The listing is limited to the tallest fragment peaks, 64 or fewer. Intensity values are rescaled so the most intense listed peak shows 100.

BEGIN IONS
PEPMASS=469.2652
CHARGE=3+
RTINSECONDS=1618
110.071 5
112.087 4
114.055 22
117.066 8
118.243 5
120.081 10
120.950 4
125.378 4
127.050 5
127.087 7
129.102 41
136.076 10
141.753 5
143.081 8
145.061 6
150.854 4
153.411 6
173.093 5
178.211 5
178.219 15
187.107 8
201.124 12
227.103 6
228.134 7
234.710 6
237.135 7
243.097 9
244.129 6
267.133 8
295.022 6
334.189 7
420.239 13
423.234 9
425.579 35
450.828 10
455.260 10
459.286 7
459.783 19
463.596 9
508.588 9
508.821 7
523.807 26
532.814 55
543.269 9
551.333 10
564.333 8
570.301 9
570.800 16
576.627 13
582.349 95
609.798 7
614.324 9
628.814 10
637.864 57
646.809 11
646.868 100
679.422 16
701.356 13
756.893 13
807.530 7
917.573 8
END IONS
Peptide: (ac)-AEVEQKKKRTF
Reliability: near certain
Modified residues: acetylation on the N-terminus
Molecular formula: C62H104N18O19
Error: +0.9 ppm
Backbone bonds with an ion: 7 of 10
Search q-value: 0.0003
Measured neutral mass: 1404.774 Da
Fragment matches:
| m/z | ion |
|---|---|
| 267.133 | y2 |
| 423.234 | y3 |
| 551.333 | y4 |
| 679.422 | y5 |
| 532.814 | y8^2 |
| 582.349 | y9^2 |
| 646.868 | y10^2 |
| 114.055 | b1 |
| 243.097 | b2 |
| 917.573 | y7-H2O |
| 459.286 | y7-H2O^2 |
| 459.783 | y7-NH3^2 |
| 523.807 | y8-H2O^2 |
| 637.864 | y10-H2O^2 |
| 112.087 | Imm-R-NH3 |
| 120.081 | Imm-F |

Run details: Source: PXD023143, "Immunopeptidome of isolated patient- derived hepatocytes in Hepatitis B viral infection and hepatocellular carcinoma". The origin of the sample is Homo sapiens. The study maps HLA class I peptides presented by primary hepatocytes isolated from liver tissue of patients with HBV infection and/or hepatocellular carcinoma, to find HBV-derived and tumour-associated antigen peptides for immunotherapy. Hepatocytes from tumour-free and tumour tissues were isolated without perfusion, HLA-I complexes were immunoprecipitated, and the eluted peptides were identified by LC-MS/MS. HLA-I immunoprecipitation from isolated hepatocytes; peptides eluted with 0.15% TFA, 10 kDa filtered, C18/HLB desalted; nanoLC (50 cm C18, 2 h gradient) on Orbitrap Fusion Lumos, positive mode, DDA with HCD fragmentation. Recorded for this sample: extract: HLA-I bound peptides (immunoprecipitation). Which protease was used? None; the peptides were measured undigested. Instrument used: Orbitrap Fusion Lumos. Fragmentation used: HCD.